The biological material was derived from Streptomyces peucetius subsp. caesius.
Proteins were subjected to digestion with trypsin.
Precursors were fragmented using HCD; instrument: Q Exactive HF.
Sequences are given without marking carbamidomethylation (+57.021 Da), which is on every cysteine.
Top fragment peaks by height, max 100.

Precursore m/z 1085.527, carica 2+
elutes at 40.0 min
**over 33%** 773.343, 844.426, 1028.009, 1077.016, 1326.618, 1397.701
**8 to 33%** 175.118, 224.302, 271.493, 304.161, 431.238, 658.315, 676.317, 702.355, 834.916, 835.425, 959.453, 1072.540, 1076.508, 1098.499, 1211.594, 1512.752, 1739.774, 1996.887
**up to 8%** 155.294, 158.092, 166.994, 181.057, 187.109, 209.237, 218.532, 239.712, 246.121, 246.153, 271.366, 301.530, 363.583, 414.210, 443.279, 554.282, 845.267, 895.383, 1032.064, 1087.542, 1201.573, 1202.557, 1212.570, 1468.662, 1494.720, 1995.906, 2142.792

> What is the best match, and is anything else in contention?
DVSAERDPVEIDAAAAENAAR
Match confidence: near certain, 99%
Could also be: none in contention

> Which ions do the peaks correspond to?
158.092 y1-NH3 | 175.118 y1 | 187.109 a2 | 246.153 y2 | 414.210 y4-NH3 | 431.238 y4 | 554.282 int. PVEID | 658.315 b6 | 702.355 y7 | 773.343 b7 | 834.916 y16 2+ | 835.425 y16 2+ 13C | 844.426 y9 | 959.453 y10 | 1028.009 y20 2+ | 1072.540 y11 | 1076.508 prec-H2O 2+ | 1077.016 prec-NH3 2+ | 1098.499 b10 | 1201.573 y12 | 1211.594 b11 | 1326.618 b12 | 1397.701 y14 | 1468.662 b14 | 1494.720 y15-H2O | 1512.752 y15 | 1739.774 b17 | 1995.906 b20

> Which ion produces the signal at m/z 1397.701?
At m/z 1397.701 the ion is y14, which denotes the last 14 residues (PVEIDAAAAENAAR), charge 1+.